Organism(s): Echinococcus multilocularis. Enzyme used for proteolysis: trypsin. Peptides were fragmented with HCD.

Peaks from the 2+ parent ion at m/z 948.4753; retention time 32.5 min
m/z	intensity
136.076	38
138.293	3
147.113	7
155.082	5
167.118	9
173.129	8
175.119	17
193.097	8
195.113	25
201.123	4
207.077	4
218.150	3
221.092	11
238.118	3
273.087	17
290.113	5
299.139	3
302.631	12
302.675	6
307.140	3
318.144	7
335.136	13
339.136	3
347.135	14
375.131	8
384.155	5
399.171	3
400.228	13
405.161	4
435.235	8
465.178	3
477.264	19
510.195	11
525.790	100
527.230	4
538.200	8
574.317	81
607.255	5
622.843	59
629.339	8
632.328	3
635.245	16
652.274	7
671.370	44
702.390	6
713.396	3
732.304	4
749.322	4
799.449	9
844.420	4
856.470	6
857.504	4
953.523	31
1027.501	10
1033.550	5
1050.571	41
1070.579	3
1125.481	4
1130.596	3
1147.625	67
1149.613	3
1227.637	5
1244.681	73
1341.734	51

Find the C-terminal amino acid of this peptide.
It is arginine (R).

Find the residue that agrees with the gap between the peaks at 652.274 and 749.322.
The step is 97.048; proline (P) has residue mass 97.053 and matches it.

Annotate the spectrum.
175.12: y1
435.24: y3
702.39: y6
799.45: y7
856.47: y8
953.52: y9
477.26: y9^2
1050.57: y10
525.79: y10^2
1147.63: y11
574.32: y11^2
1244.68: y12
622.84: y12^2
1341.73: y13
671.37: y13^2
221.09: b2
384.16: b3
652.27: b6
749.32: b7
1033.55: y10-NH3
1130.60: y11-NH3
635.25: b6-NH3
732.30: b7-NH3
193.10: a2
155.08: internal-PG
167.12: internal-PP-CO
195.11: internal-PP
335.14: internal-YGN
136.08: Y immonium

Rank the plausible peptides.
GYYGNPPPPPGPPGLPYR
How sure: 0.99
Next best: n/a

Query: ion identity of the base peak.
The peak at m/z 525.790 comes from y10^2, that is, the last 10 residues (PPGPPGLPYR), charge 2+.

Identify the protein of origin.
Heterolocus tagous nuclear ribonucleoprotein (EmuJ_000083900, A0A087VXY3), residues 210 to 227.

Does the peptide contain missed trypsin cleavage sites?
Missed sites: 0.